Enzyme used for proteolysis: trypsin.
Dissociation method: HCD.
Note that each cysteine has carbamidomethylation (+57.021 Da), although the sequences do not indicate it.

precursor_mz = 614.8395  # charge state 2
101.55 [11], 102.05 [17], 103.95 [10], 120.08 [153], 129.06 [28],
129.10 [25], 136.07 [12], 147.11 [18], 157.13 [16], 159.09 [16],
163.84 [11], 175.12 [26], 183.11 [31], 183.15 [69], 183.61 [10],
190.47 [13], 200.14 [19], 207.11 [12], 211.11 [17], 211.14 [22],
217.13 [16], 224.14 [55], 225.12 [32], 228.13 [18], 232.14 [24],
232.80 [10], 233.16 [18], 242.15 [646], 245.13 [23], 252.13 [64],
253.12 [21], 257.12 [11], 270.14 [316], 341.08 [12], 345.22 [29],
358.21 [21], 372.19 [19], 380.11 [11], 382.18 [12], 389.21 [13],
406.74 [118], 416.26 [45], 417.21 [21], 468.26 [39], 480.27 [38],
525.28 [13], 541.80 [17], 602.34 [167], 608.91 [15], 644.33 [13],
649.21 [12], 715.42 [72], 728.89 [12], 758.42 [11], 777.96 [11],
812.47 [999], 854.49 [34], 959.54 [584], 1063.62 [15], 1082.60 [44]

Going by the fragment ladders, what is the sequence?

Precursor m/z 614.8395, charge 2+, neutral mass 1227.664 Da.

y series (read from the C-terminus; start 19.018, water plus a proton):
y1 175.12: +156.10 = R
y2 232.14: +57.02 = G
y3 345.22: +113.08 = L/I
y4 416.26: +71.04 = A
y5 602.34: +186.08 = W
y6 715.42: +113.08 = L/I
y7 812.47: +97.05 = P
y8 959.54: +147.07 = F
The whole peptide (MH+) lies 269.13 above the last y ion, matching a stretch that the mass alone does not identify

We read the b series from the N-terminus, starting from a proton (1.007):
b(n) 270.14: +269.13 = a stretch that the mass alone does not identify
b(n) 417.21: +147.07 = F

From these steps alone: [269.13 Da]FPLWALGR. Leu and Ile weigh the same, so both are written L.

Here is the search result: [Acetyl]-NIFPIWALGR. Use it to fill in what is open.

269.13 = [Acetyl]-NI (calculated 269.138)
Peptide mass: 1227.676 Da (calculated).

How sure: fairly high, 90%
Marked peaks:
- y1, 175.12
- y2, 232.14
- y3, 345.22
- y4, 416.26
- y5, 602.34
- y6, 715.42
- y6²⁺, 358.21
- y7, 812.47
- y7²⁺, 406.74
- y8, 959.54
- y8²⁺, 480.27
- b2, 270.14
- b3, 417.21
- b2-H2O, 252.13
- b2-NH3, 253.12
- a1, 129.06
- a2, 242.15
- a3, 389.21
- int(PI-CO), 183.15
- int(PI), 211.14
- int(FP-CO), 217.13
- int(FP), 245.13
- int(PIWA), 468.26
- immonium F, 120.08
- immonium W, 159.09